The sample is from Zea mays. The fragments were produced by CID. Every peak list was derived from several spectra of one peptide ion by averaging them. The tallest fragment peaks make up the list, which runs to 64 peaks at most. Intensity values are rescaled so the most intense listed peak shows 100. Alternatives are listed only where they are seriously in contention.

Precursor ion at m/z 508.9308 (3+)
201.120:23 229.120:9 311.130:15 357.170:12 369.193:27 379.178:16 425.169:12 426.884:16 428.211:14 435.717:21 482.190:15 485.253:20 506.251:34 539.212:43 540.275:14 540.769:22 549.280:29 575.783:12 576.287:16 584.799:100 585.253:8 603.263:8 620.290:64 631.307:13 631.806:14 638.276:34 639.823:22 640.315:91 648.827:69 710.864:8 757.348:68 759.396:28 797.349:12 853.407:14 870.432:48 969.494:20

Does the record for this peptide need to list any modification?
None to report.

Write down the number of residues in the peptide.
Number of residues: 13.

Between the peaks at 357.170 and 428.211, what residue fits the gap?
The two peaks differ by 71.041; this matches alanine (A), residue mass 71.037.

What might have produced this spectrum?
1. DLQAQVLHNHHGR - very strong, 99%

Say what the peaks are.
y3: 369.193
y4: 506.251
y5: 620.290
y6: 757.348
y6++: 379.178
y7: 870.432
y7++: 435.717
y8: 969.494
y8++: 485.253
y9++: 549.280
y10++: 584.799
y11++: 648.827
b3: 357.170
b4: 428.211
y5-NH3: 603.263
y7-NH3: 853.407
y9-NH3++: 540.769
y10-NH3++: 576.287
y11-NH3++: 640.315
a2: 201.120

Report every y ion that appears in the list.
y3, y4, y5, y6, y7, y8, y9, y10 and y11.

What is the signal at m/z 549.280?
For m/z 549.280, the assignment is y9++: the last 9 residues (QVLHNHHGR), charge 2+.

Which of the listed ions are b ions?
b3 and b4.

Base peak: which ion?
For m/z 584.799, the assignment is y10++: the last 10 residues (AQVLHNHHGR), charge 2+.